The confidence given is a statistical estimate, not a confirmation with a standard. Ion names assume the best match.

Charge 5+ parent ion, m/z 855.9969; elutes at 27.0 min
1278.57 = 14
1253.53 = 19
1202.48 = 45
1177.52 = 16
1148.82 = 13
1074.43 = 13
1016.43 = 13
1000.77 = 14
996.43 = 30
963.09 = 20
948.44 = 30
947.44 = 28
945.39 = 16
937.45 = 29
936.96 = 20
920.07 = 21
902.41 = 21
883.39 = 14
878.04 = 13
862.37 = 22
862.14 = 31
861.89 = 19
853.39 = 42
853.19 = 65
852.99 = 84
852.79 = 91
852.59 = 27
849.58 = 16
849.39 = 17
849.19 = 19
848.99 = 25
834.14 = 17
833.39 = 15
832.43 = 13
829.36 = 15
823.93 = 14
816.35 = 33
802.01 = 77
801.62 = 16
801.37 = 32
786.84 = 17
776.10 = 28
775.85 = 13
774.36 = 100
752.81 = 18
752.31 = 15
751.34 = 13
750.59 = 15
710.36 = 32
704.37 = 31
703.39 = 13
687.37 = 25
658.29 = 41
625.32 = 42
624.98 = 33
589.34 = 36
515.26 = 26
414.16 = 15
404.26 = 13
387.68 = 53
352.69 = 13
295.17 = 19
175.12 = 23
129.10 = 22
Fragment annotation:
  175.12 y1
  404.26 y3
  589.34 y5
  295.17 y5^2+
  703.39 y6
  832.43 y7
  823.93 y15^2+
  624.98 y17^3+
  515.26 b5
  816.35 b8
  945.39 b9
  1074.43 b10
  752.31 b14^2+
  1016.43 b19^2+
  802.01 b22^3+
  920.07 b25^3+
  852.59 precursor-NH3^5+
  625.32 y17^3+ isotope
  752.81 b14^2+ isotope
  852.79 precursor-NH3^5+ isotope
  852.99 precursor-NH3^5+ 2nd isotope
  853.19 precursor-NH3^5+ 3rd isotope
Candidate peptides: {"GSRVDGEDEEGKEDGREEGKEDPEKGALTTQDENGQTKR": "probable, 90%"}
PTMs: none | Chemical formula: C169H275N55O75 | Mass error: +2.0 ppm | Matched intensity: 41% | Bond coverage: 14 of 38 | Protein match: A-kinase anchor protein 8-like (AKAP8L, Q9ULX6) | Protein positions: 325-363 | Protein's organism: Homo sapiens | Measured neutral mass: 4274.948 Da

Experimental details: Sample species: Homo sapiens. Digestion enzyme: trypsin. Peptide fragmentation: HCD.